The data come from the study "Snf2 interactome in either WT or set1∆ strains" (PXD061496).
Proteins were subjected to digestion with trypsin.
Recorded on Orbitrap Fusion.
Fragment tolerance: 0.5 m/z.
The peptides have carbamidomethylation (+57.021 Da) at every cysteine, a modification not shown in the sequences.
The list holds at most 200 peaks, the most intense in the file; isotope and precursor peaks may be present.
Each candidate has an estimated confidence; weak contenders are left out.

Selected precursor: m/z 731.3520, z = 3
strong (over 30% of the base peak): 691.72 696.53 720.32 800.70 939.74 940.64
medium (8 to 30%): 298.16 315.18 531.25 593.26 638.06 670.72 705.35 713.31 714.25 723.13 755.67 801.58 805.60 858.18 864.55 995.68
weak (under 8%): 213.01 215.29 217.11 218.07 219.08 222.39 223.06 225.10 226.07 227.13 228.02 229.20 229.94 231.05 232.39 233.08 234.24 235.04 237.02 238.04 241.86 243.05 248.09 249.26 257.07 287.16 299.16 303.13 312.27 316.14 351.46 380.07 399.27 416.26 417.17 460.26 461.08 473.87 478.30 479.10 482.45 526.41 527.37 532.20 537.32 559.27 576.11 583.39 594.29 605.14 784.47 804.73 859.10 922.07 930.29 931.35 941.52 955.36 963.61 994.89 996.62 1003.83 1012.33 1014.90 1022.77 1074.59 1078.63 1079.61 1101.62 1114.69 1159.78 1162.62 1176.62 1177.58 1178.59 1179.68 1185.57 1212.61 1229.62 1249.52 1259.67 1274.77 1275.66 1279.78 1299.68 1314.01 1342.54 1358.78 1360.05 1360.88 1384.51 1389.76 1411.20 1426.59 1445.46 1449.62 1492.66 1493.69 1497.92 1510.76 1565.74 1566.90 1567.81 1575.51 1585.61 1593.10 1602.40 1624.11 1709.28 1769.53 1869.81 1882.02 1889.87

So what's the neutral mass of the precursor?
M = (m/z − 1.00728) × 3 = 2191.034 Da.

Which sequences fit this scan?
WQYDPNNPVDFDGLDIKR [99%]

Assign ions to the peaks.
- a2, 287.16
- b2-NH3, 298.16
- y2, 303.13
- b2, 315.18
- y6²⁺, 351.46
- y3, 416.26
- b3, 478.30
- y8²⁺, 482.45
- y4, 531.25
- b4-NH3, 576.11
- b4, 593.26
- y11²⁺, 638.06
- y14²⁺, 800.70
- y15²⁺, 858.18
- y16²⁺, 939.74
- y8, 963.61
- y17²⁺, 1003.83
- y9, 1078.63
- y9+i, 1079.61